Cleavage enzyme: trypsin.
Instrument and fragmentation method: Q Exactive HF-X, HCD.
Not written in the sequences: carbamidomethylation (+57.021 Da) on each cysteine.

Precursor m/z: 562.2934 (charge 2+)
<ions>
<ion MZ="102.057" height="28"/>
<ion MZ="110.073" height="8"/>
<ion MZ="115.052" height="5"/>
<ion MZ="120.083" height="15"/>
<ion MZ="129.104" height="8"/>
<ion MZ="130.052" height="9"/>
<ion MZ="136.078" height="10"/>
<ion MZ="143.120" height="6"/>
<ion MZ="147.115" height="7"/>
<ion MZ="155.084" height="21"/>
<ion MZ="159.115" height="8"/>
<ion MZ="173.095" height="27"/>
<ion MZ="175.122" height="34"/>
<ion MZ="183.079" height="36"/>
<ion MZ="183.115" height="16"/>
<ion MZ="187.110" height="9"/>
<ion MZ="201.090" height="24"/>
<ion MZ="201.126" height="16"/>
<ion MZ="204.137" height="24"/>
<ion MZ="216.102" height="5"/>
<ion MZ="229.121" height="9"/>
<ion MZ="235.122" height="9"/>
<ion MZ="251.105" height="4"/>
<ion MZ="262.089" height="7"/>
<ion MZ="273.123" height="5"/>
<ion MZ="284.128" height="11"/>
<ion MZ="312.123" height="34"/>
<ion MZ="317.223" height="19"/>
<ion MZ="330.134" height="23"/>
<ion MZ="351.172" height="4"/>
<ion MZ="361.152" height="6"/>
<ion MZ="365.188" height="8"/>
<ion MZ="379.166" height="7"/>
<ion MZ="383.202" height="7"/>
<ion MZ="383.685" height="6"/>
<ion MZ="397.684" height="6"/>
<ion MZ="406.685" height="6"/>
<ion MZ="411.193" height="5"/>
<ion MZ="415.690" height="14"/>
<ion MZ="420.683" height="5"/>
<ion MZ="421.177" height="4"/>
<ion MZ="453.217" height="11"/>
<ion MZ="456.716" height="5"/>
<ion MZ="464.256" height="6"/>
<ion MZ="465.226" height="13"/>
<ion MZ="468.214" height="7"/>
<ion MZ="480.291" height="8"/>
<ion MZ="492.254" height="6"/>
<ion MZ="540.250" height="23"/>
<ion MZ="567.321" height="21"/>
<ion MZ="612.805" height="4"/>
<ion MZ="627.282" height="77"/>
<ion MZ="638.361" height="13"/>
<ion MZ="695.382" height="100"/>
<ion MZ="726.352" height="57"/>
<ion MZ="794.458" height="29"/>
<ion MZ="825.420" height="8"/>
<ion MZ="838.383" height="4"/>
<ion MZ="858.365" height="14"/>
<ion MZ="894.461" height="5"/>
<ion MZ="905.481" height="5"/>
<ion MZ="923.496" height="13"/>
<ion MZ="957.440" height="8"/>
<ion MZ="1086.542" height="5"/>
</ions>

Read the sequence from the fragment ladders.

From precursor m/z 562.2934 and charge 2+, the neutral mass comes to 1122.572 Da.

From the C-terminus, the y series, with water plus one proton (19.018) as its origin:
y1 147.115: +128.097 = K
y2 204.137: +57.022 = G
y3 317.223: +113.086 = L/I
y4 480.291: +163.068 = Y
y5 567.321: +87.030 = S
y6 638.361: +71.040 = A
y7 695.382: +57.021 = G
y8 794.458: +99.076 = V
y9 923.496: +129.038 = E
Subtract the last y ion from the whole peptide (MH+): 200.08 = possibly A + E (order not shown)

b ions read from the N-terminal end; the starting point is a proton (1.007):
b2 201.090: +200.083 = possibly A + E (order not shown)
b3 330.134: +129.044 = E

Partial sequence: <200.083>EVGASYLGK. Leu and Ile weigh the same, so both are written L.

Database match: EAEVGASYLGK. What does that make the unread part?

200.083 = EA (calculated 200.080)
Calculated mass 1122.556 Da; observed 1122.572 Da.

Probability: 99%
Fragment annotation:
- 695.382: y7
- 183.079: b2-18
- 312.123: b3-18
- 794.458: y8
- 102.057: a1
- 173.095: a2
- 201.090: b2
- 204.137: y2
- 330.134: b3
- 567.321: y5
- 317.223: y3
- 201.126: int(EV-28)
- 638.361: y6
- 923.496: y9
- 136.078: Imm-Y
- 187.110: y2-17
- 229.121: int(EV)
- 129.104: y1-18
- 480.291: y4
- 468.214: b5-18
- 147.115: y1
- 379.166: int(GASY)
- 411.193: b4-18
- 216.102: int(GAS)
- 905.481: y9-18
- 251.105: int(SY)